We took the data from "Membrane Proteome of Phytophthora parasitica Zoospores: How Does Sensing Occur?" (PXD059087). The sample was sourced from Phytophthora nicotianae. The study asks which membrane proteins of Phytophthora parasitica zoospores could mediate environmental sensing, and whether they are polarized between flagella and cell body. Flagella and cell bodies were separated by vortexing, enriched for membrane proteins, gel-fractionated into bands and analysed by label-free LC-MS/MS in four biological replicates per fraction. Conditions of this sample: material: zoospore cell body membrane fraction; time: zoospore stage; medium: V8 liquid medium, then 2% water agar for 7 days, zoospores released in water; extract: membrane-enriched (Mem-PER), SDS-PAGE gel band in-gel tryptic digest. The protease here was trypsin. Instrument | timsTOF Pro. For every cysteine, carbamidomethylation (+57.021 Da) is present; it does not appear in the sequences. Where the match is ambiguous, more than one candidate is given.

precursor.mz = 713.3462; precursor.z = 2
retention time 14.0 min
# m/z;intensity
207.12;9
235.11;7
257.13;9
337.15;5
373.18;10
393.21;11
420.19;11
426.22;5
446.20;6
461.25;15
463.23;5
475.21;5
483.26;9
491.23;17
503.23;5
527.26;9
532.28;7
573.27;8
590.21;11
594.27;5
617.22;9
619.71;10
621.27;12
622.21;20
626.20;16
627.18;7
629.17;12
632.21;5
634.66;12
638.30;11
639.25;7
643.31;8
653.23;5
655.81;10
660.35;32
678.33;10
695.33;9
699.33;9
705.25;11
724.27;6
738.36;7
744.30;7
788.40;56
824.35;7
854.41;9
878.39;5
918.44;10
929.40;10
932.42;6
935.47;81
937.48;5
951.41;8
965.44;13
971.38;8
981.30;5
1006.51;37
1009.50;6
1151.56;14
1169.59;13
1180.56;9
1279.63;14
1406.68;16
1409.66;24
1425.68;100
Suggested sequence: AGQYAFQQAANTR [almost certain]
Modifications: none; Elemental formula: C61H92N20O20; Explained intensity: 46%; Protein match: Golgi apparatus membrane protein TVP15 (AM587_10002258, W2KXS2); Location: 195-207; Taxon: Phytophthora nicotianae; Measured neutral mass: 1424.678 Da; Order not shown by the fragments: A1-Q3, A10-R13
Identified fragments: 207.12 = YA-CO internal, 235.11 = YA internal, 257.13 = b3, 373.18 = y3-NH3, 420.19 = b4, 461.25 = y4, 463.23 = a5, 491.23 = b5, 532.28 = y5, 621.27 = b6-NH3, 638.30 = b6, 643.31 = y6-NH3, 660.35 = y6, 788.40 = y7, 918.44 = y8-NH3, 935.47 = y8, 965.44 = b9, 1006.51 = y9, 1151.56 = y10-H2O, 1169.59 = y10, 1279.63 = y11-H2O